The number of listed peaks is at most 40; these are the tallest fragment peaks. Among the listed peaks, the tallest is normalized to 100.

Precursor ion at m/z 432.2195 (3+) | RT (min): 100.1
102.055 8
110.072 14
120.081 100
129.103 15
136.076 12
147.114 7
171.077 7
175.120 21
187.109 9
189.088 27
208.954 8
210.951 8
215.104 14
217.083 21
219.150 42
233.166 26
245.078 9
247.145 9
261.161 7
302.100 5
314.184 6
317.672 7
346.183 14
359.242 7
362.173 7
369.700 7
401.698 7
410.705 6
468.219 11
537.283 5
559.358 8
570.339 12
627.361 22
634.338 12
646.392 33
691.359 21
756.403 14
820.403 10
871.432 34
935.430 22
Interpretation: IFVDEGPSM(ox)KR
Confidence: secure
Mods: oxidation on M9; Formula: C56H91N15O18S; Calculated mass: 1293.6387 Da; Mass error: -1.6 ppm; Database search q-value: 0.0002; Order not fixed by the main ion series: I1-F2, S8-K10
Fragment ions: [(120.081, "F immonium"), (219.150, "internal-FV-CO"), (871.432, "y8-CH4SO"), (233.166, "a2"), (935.430, "y8"), (627.361, "y6-CH4SO"), (691.359, "y6"), (217.083, "internal-DE-CO"), (175.120, "y1"), (215.104, "internal-VD"), (346.183, "y6++"), (756.403, "y7-CH4SO"), (634.338, "y5"), (570.339, "y5-CH4SO"), (468.219, "y8++"), (820.403, "y7"), (187.109, "internal-VD-CO"), (247.145, "internal-FV"), (245.078, "internal-DE"), (102.055, "E immonium"), (362.173, "internal-FVD"), (261.161, "b2"), (401.698, "y7-H2O++"), (317.672, "y5++"), (314.184, "y6-CH4SO++"), (410.705, "y7++"), (537.283, "y4"), (302.100, "internal-DEG")]

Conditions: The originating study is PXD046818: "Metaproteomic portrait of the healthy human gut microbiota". Fecal samples from existing datasets; LC-MS/MS data-dependent label-free acquisition on Orbitrap instruments, no subcellular or offline peptide fractionation; preparation per original studies. Conditions of this sample: organism: human gut metagenome; material: feces; clinical group: healthy. Peptides were produced with trypsin as the protease. Instrument: orbitrap, HCD.